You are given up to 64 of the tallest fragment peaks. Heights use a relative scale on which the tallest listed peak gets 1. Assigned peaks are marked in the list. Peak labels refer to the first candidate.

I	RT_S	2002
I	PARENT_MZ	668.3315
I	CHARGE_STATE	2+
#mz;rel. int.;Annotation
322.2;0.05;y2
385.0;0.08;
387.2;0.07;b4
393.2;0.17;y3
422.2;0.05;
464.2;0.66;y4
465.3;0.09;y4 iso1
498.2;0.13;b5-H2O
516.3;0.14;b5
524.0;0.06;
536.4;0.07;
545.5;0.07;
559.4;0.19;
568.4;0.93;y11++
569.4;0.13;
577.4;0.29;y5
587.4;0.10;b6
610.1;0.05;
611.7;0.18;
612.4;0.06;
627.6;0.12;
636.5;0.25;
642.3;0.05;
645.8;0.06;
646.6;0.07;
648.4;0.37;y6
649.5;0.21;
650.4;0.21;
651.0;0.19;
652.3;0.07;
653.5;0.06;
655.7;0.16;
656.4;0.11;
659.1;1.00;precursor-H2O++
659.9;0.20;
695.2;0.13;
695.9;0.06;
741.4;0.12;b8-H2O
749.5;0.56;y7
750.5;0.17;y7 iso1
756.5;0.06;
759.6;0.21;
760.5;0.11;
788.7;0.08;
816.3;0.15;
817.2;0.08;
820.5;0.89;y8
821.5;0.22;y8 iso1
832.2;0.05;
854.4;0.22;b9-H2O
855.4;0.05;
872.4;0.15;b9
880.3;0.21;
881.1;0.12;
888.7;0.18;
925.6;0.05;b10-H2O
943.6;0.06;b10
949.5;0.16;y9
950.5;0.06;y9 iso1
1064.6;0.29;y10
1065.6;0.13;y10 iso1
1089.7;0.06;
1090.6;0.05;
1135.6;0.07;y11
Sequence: LSAN(deam)EATAIAAM(ox)R
Confidence: secure, 99%
Modified residues: deamidation on N4 and oxidation on M12
Chemical formula: C54H94N16O21S
Share of listed intensity explained: 62%
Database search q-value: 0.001
Order not fixed by the main ion series: L1-S2, M12-R13

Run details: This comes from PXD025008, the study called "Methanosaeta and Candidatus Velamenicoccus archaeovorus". Conditions of this sample: run type: fraction series; organism: Methanosaeta and Candidatus Velamenicoccus archaeovorus (enrichment culture); material: cells; medium: methanogenic medium with limonene as carbon source; fraction: gel slice 10. The proteins underwent trypsin digestion. Mass spectrometer LTQ Orbitrap Velos, fragmentation CID. MS2 resolution: low (0.5 m/z tolerance).